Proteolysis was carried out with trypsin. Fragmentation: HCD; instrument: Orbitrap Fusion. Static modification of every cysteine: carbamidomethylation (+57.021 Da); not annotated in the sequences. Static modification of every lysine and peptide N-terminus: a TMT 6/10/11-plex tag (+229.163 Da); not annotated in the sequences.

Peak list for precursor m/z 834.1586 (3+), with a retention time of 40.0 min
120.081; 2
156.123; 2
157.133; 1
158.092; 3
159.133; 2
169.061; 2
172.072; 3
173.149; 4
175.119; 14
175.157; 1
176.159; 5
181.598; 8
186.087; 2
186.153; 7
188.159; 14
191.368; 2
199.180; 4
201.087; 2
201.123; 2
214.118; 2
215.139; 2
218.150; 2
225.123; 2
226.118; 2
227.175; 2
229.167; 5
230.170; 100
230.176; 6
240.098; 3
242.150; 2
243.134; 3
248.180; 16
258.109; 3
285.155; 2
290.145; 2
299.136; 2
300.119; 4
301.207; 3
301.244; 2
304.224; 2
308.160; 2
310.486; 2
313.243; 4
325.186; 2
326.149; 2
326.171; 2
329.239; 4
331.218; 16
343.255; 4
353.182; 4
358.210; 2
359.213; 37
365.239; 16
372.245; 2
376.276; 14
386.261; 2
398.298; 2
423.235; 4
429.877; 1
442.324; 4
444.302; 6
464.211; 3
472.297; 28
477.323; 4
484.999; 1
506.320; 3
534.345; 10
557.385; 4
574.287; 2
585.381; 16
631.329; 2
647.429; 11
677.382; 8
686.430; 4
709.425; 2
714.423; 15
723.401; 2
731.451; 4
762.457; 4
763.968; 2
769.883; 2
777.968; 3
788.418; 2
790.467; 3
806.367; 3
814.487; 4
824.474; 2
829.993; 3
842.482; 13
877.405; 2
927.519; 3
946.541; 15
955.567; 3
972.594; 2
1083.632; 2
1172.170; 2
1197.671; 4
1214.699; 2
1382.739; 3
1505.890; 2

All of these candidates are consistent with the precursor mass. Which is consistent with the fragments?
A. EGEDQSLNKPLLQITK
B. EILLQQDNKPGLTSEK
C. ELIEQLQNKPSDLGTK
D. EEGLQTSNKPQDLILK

Best fit: C

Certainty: 0.99
Peak assignments: 230.17 cleaved tag | 359.21 b1+ | 472.30 b2+ | 585.38 b3+ | 331.22 a1+ | 946.54 y7+ | 714.42 b4+ | 376.28 y1+ | 842.48 b5+ | 647.43 y4+ | 534.35 y3+ | 444.30 a2+ | 814.49 a5+ | 1197.67 b8+ | 477.32 y2+ | 300.12 internal PSD | 686.43 a4+ | 762.46 y5+ | 557.39 a3+ | 955.57 b6+ | 777.97 b9++ | 829.99 y11++ | 927.52 b12++ | 824.47 b5-H2O+ | 1083.63 b7+ | 709.43 y9++